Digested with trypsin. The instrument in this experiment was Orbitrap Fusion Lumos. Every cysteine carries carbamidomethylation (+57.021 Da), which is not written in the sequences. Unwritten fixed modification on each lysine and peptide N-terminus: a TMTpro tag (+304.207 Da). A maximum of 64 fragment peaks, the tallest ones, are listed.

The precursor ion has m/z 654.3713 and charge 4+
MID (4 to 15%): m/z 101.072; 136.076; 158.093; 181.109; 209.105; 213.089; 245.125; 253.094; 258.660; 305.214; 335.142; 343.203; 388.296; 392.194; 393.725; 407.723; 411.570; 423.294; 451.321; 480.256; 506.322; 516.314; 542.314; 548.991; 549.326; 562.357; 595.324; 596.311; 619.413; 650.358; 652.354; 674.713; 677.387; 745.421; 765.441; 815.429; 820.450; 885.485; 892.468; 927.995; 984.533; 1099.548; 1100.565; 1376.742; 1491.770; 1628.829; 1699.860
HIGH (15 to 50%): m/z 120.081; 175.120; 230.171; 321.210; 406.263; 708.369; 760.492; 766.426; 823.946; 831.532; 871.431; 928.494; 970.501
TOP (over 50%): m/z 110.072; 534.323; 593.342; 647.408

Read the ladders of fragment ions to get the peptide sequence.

With a charge of 4+, the precursor at m/z 654.3713 amounts to 2613.456 Da as a neutral molecule.

Reading the y ions from the C-terminus, with water plus a proton (19.018) as the start:
y1 175.120: +156.102 = R
y 480.256: +305.136 = a gap that this step does not resolve
y 593.342: +113.086 = L/I
y 708.369: +115.027 = D
y 871.431: +163.062 = Y
y 970.501: +99.070 = V
y 1099.548: +129.047 = E
Remainder from the last y ion to MH+: 1514.92 = a gap that this step does not resolve

b ions: N-terminus first, starting mass one proton (1.007):
b1 406.263: +405.256 = T with the terminal +304.21
b2 534.323: +128.060 = Q
b3 647.408: +113.085 = L/I
b4 760.492: +113.084 = L/I
b5 831.532: +71.040 = A

Given the precursor mass, the b ion at 831.532 and the y ion at 1099.548 break bonds that are 684.39 apart: a gap that this step does not resolve

Reading, N- to C-terminus: TQLLA<gap 684.39>EVYDL<gap 305.136>R (unresolved stretches are given as masses). I and L are not distinguished.

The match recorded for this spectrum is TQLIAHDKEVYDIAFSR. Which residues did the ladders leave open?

- HDK(+304.21): calculated 684.388, observed 684.39
- AFS: calculated 305.138, observed 305.136
Peptide mass: 2613.441 Da (calculated).

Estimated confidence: 0.99
Labelled peaks: 175.120 [y1] | 480.256 [y4] | 593.342 [y5] | 708.369 [y6] | 871.431 [y7] | 970.501 [y8] | 1099.548 [y9] | 766.426 [y10^2] | 823.946 [y11^2] | 892.468 [y12^2] | 595.324 [y12^3] | 927.995 [y13^2] | 984.533 [y14^2] | 406.263 [b1] | 534.323 [b2] | 647.408 [b3] | 760.492 [b4] | 831.532 [b5] | 542.314 [b7^2] | 548.991 [b9^3] | 674.713 [b12^3] | 158.093 [y1-17] | 245.125 [y2-17] | 392.194 [y3-17] | 815.429 [y11-17^2] | 516.314 [b2-18] | 506.322 [a2] | 619.413 [a3] | 181.109 [int(AH-28)] | 209.105 [int(AH)] | 253.094 [int(HD)] | 562.357 [int(KE)] | 101.072 [imm(Q)] | 110.072 [imm(H)] | 120.081 [imm(F)] | 136.076 [imm(Y)] | 305.214 [whole tag] | 928.494 [y13^2+i]